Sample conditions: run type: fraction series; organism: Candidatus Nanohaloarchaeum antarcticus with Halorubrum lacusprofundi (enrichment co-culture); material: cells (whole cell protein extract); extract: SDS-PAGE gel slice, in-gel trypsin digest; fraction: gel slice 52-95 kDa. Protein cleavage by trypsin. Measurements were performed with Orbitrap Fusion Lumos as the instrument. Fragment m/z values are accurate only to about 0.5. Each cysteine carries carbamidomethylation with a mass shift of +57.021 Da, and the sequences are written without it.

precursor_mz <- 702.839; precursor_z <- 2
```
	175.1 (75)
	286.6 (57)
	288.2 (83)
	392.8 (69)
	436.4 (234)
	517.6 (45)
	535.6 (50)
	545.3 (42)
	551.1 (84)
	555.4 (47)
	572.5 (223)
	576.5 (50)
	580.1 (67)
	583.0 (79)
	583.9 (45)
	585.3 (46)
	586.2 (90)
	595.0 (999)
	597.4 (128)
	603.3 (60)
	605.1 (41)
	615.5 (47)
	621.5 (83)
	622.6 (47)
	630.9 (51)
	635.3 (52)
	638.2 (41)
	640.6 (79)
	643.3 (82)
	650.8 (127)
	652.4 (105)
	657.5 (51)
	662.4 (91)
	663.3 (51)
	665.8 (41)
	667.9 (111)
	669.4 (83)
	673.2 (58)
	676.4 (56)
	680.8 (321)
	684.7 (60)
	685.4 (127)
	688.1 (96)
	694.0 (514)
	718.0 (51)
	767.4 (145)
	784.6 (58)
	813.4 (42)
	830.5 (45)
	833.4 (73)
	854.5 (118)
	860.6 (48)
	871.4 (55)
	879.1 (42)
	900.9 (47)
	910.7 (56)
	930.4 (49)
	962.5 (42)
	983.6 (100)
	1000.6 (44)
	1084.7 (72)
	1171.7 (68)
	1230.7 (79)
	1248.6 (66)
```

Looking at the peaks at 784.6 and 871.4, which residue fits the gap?
The gap comes to 86.8. The residue that fits is serine (S), residue mass 87.0.

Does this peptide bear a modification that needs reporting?
The answer is no.

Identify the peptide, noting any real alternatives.
TDSTESPDLQRR - 99%

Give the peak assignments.
595.0: y10++, 694.0: precursor-H2O++, 436.4: y7++, 572.5: y4, 767.4: y6-NH3, 854.5: y7-NH3, 652.4: y11++, 983.6: y8-NH3, 586.2: y10-H2O++, 669.4: y5-H2O, 621.5: b6, 1230.7: b11, 175.1: y1, 833.4: b8, 1084.7: y9-NH3, 392.8: y6++, 1171.7: y10-NH3, 603.3: b6-H2O, 784.6: y6, 871.4: y7, 555.4: y4-NH3, 1000.6: y8

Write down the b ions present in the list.
b6, b8 and b11.

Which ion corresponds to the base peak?
At m/z 595.0: y10++, corresponding to the last 10 residues (STESPDLQRR), charge 2+.

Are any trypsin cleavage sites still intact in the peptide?
The missed-cleavage count is 1, with no cut after R11.